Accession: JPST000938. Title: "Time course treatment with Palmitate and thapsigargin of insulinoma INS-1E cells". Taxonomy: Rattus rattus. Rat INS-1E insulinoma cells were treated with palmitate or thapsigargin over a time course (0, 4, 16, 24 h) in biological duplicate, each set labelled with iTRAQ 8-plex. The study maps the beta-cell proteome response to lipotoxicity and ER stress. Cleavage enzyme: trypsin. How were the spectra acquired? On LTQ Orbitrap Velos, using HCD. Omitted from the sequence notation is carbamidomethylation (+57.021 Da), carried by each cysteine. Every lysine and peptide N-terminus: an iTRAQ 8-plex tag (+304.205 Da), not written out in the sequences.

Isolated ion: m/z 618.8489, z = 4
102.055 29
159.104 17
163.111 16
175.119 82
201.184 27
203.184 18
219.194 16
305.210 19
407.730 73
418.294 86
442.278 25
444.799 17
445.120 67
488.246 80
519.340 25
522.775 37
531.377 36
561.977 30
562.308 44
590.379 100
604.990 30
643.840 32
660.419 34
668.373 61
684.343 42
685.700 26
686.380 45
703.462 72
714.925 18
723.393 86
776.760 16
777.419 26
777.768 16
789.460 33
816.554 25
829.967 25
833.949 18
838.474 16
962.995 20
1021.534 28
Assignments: y1 +R = 175.119, y4 +PSE = 488.246, y7++ +LGR = 407.730, y9++ +TE = 522.775, y11++ +LE = 643.840, y14+++ +LQR = 561.977, y15+++ +E = 604.990, y17+++ +LE = 685.700, b1 +L = 418.294, b2 +L = 531.377, b3 +E = 660.419, b4 +E = 789.460, b9++ = 714.925, b11++ +TE = 829.967, y6-NH3 = 684.343, y14-NH3++ = 833.949, y16-NH3++ = 962.995, E immonium = 102.055, intact tag = 305.210, y14+++ M+1 = 562.308
Interpretation: LLEELQRLETELGRPSER - 0.99
Modifications: only the fixed ones
Molecular formula: C99[13C]7H182N31[15N]O35
Precursor mass error: +0.6 ppm
Cleavages seen: 9 of 17
Precursor neutral mass: 2471.366 Da